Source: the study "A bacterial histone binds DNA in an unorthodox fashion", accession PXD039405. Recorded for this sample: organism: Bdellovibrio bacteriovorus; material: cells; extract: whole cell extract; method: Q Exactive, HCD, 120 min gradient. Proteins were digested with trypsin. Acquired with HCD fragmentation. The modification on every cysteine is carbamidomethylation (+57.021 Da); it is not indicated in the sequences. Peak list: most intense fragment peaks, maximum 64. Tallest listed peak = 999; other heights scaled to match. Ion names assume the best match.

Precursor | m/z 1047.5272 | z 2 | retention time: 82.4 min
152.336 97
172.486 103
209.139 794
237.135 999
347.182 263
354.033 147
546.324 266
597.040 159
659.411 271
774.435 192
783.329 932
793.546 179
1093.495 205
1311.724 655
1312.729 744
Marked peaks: a2 (209.139); b2 (237.135); b3-H2O (347.182); y5 (546.324); y6 (659.411); y7 (774.435); b7 (783.329); b10 (1093.495); y12 (1311.724); y12 13C (1312.729)
Best match: HVQSESDPNVNIDIGQTIK, 90%
PTMs: none | Matched intensity: 89% | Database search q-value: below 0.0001 | Source protein: Putative membrane protein (Bd2674, Q6MJU4) | Species: Bdellovibrio bacteriovorus